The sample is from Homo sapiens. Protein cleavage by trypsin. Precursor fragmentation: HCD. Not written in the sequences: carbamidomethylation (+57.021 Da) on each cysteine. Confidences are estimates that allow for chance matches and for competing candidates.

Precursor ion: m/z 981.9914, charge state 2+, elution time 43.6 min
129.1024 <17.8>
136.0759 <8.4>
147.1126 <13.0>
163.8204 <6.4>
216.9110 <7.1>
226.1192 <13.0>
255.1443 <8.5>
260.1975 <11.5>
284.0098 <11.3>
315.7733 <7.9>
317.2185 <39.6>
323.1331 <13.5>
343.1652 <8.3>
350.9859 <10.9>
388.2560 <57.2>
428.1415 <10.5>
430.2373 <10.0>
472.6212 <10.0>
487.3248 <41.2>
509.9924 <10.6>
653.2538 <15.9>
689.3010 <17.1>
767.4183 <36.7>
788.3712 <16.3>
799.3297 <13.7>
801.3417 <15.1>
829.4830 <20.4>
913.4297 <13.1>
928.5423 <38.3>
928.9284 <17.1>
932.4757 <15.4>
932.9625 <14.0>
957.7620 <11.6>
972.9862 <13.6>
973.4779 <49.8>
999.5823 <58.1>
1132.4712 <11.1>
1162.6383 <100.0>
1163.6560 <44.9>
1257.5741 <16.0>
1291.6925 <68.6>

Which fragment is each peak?
147.1126 = y1 | 260.1975 = y2 | 317.2185 = y3 | 388.2560 = y4 | 487.3248 = y5 | 829.4830 = y8 | 928.5423 = y9 | 999.5823 = y10 | 1162.6383 = y11 | 1291.6925 = y12 | 767.4183 = y14^2+ | 932.4757 = y17^2+ | 801.3417 = b7 | 689.3010 = b12^2+ | 788.3712 = b14^2+ | 129.1024 = y1-18 | 972.9862 = parent-18^2+ | 973.4779 = parent-17^2+ | 136.0759 = imm. Y

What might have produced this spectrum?
#1 (ac)-GNTDNKEYAVNEVVAGIK | 0.99

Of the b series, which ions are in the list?
b7, b12 and b14.

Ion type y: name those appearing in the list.
y1, y2, y3, y4, y5, y8, y9, y10, y11, y12, y14 and y17.

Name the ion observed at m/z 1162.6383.
m/z 1162.6383 is assigned as y11, that is, the last 11 residues (YAVNEVVAGIK), charge 1+.

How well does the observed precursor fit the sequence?
m/z calculated: 981.9920. Resulting error: -0.6 ppm.